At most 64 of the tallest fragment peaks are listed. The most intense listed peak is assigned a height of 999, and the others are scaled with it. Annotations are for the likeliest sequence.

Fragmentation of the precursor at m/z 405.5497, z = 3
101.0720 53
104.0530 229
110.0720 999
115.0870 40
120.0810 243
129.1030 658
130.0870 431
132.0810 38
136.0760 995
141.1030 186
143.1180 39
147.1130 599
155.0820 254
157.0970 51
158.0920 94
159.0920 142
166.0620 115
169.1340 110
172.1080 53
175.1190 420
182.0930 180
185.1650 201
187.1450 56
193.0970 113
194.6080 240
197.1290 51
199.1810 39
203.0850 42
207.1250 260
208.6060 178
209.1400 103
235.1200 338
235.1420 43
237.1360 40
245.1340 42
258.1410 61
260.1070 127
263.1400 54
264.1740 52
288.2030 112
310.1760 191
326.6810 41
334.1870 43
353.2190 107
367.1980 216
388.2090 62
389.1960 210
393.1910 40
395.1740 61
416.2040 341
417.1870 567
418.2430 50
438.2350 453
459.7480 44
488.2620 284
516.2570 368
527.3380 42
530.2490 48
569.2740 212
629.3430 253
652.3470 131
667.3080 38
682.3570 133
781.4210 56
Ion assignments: Imm-H 110.0720 | Imm-Y 136.0760 | y1-H2O 129.1030 | y1 147.1130 | b4-NH3 417.1870 | y4 438.2350 | y1-NH3 130.0870 | b5-NH3 516.2570 | b4-H2O 416.2040 | PH internal 235.1200 | PH-CO internal 207.1250 | b6-NH3 629.3430 | Imm-M 104.0530 | y3 367.1980 | y5 569.2740 | y2 310.1760 | b2-H2O 182.0930 | b4-H2O++ 208.6060 | y6 682.3570 | MAG internal 260.1070 | HV-CO internal 209.1400 | b5-H2O++ 258.1410 | y7 781.4210 | a1 101.0720 | a2 172.1080 | y8++ 459.7480 | PHV internal 334.1870 | MA internal 203.0850 | LM internal 245.1340 | HV internal 237.1360
Proposed peptide: QAPHVLMAGYK
Confidence: 99%
Mods: none; Molecular formula: C55H87N15O14S; Calculated mass: 1213.6278 Da; Explained intensity: 68%; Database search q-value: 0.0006; From protein: DNA-directed RNA polymerase II subunit RPB11 (NCU03782, V5IL63); Residues: 52-62; Protein's organism: Neurospora crassa; Residues the ladder does not order: Q1-P3

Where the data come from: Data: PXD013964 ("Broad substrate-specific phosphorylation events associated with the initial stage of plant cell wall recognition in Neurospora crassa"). The sample comes from Neurospora crassa. Experimental condition: strain: FGSC 2489; genotype: wild type; medium: Vogel's salts, pre-grown on 2% sucrose; treatment: D-galacturonic acid + L-rhamnose; dose: 1 mM each; time: 2 minute. The enzyme used for digestion was trypsin. Spectra from Q Exactive.